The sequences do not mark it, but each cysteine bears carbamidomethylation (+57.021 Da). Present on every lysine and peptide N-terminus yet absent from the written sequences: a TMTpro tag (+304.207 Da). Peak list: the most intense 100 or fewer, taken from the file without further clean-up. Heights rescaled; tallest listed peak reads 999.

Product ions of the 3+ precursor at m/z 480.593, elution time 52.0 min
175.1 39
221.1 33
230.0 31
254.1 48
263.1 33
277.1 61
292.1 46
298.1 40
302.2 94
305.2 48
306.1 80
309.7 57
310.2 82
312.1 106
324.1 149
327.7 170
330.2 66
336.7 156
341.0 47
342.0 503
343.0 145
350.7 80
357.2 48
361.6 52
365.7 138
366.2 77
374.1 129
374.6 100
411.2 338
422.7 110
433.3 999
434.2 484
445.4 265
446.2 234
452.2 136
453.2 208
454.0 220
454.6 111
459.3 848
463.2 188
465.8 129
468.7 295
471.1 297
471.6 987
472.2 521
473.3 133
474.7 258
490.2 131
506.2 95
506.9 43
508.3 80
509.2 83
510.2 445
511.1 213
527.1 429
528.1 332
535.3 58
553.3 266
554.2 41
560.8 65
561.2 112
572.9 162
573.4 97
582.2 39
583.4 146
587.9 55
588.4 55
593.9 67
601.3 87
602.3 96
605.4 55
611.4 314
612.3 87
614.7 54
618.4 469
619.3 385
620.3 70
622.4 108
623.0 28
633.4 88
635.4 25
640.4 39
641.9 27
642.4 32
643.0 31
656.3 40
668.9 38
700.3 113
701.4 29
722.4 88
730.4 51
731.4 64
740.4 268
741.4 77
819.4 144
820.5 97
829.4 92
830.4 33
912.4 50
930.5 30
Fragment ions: y1 +R at 175.1 | y2 +H at 312.1 | y3 +V at 411.2 | y4 +V at 510.2 | y5 +T at 611.4 | y5^2 at 306.1 | y6 +E at 740.4 | b1 +M[Oxidation] at 452.2 | b2 +T at 553.3 | b3 +F at 700.3 | b4 +E at 829.4 | b5 +T at 930.5 | b5^2 at 465.8 | b8^2 +VVH at 633.4 | b2-18 at 535.3 | b6-18^2 at 506.2 | prec-18^3 at 474.7 | b2+i at 554.2 | y5+i at 612.3 | b3+i at 701.4 | y6+i at 741.4 | b4+i at 830.4
Best candidate: M[Oxidation]TFETVVHR
Match confidence: highly likely
Modifications: oxidation on M1
Source protein: Mycothiol-dependent maleylpyruvate isomerase metal-binding domain-containing protein (KY5_7816, A0A291QMW9)
Residues whose order the peaks leave open: none

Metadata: The sample is from Streptomyces formicae. The sample: material: whole-cell biomass; medium: SFM agar; time: 5 days growth. The protease used was trypsin. Which instrument and fragmentation? Orbitrap Eclipse and CID. Fragments were measured at unit resolution, so match them within 0.5 m/z.